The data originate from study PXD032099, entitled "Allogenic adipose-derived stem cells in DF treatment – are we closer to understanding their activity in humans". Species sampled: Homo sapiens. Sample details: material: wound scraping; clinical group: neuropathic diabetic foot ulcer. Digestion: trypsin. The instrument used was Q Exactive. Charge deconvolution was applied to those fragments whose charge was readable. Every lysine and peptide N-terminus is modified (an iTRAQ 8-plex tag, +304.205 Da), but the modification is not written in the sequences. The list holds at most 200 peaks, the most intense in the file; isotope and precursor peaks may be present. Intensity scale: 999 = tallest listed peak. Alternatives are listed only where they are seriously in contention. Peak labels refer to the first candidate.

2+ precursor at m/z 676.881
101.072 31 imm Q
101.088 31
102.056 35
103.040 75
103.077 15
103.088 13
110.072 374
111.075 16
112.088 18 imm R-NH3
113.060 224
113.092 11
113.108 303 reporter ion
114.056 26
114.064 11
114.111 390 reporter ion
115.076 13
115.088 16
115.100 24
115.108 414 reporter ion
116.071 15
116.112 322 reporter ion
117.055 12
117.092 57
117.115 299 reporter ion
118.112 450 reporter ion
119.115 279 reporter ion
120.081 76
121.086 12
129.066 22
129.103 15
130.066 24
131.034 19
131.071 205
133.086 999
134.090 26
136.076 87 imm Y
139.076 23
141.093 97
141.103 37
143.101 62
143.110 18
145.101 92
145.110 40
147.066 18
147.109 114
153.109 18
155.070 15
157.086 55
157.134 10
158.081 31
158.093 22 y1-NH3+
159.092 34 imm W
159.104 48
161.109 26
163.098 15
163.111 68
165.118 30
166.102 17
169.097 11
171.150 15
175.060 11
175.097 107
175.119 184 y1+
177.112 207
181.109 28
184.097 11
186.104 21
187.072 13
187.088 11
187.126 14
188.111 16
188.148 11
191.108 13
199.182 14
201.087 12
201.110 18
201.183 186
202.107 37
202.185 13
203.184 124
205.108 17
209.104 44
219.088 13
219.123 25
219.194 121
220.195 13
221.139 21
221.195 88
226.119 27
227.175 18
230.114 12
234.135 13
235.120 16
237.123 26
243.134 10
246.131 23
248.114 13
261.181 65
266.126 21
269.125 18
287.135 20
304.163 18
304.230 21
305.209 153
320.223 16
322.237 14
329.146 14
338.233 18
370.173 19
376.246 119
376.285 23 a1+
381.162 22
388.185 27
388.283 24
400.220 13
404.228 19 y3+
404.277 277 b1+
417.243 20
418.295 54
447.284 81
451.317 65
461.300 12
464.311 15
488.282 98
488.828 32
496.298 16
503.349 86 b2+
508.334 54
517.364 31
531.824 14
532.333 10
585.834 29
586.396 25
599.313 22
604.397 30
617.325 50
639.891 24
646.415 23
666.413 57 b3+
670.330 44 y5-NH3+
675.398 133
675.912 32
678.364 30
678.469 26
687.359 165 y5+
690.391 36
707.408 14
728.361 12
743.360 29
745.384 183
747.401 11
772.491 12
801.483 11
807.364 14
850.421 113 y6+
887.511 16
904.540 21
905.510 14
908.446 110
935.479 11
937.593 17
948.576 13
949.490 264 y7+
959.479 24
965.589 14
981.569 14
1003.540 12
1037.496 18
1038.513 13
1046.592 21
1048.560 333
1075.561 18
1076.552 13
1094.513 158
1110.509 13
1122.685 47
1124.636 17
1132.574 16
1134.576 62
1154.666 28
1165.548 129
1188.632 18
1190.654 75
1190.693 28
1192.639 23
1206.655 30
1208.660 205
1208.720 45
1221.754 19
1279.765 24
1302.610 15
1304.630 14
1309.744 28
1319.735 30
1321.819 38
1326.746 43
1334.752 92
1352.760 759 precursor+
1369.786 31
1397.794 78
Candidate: VVYPWTQR, 0.90
PTMs: only the fixed ones
Molecular formula: C57[13C]7H97N16[15N]O15
Bond coverage: 5 of 7
Measured neutral mass: 1351.747 Da
Cleavage: one end was not made by the enzyme